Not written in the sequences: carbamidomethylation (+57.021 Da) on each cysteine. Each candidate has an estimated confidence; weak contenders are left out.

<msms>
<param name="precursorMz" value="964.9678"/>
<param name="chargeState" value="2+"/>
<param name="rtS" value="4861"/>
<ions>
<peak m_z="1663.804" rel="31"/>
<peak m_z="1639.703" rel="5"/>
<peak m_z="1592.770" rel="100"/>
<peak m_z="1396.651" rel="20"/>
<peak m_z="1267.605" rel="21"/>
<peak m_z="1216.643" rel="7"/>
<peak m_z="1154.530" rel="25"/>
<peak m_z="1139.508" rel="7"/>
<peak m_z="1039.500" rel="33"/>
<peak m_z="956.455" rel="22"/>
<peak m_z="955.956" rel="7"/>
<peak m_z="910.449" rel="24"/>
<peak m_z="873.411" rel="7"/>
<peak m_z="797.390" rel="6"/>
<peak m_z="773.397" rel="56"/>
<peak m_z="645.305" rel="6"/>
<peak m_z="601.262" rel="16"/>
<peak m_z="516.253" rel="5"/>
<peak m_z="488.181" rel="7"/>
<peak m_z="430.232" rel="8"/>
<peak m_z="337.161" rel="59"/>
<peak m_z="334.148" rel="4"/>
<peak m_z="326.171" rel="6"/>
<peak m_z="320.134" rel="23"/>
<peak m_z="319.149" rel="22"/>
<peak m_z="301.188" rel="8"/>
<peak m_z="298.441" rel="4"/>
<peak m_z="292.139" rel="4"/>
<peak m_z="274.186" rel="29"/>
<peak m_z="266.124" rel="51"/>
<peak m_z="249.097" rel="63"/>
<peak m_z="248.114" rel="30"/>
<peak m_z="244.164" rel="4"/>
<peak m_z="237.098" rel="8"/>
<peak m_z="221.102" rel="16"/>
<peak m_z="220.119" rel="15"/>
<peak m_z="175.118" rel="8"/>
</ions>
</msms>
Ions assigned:
175.118: y1
274.186: y2
773.397: y6
910.449: y7
1039.500: y8
1154.530: y9
1267.605: y10
1396.651: y11
1592.770: y13
1663.804: y14
266.124: b2
337.161: b3
248.114: b2-H2O
249.097: b2-NH3
319.149: b3-H2O
320.134: b3-NH3
516.253: b5-NH3
645.305: b6-NH3
873.411: b8-NH3
1139.508: b10-NH3
955.956: prec-H2O²⁺
956.455: prec-NH3²⁺
326.171: int(PVE)
Interpretation: QHAPVEIDEHPCIEVR
P(correct): 0.99
Mods: only the fixed ones
Formula: C82H129N25O27S
Intensity explained: 85%
Backbone bonds with an ion: 10 of 15
Protein match: Ankyrin-2 (Ank2, Q8C8R3)
Protein positions: 1571-1586
Protein's organism: Mus musculus
Order not fixed by the main ion series: Q1-H2, P4-V5, P11-E14

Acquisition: The biological material was derived from Mus musculus. Sample details: material: whole brain lysate immunoprecipitate; treatment: anti-Gαo IP, GDP; dose: 100 µM nucleotide; extract: gel plug in-gel tryptic digest. Digestion of the proteins employed trypsin. Recorded on Q Exactive Plus.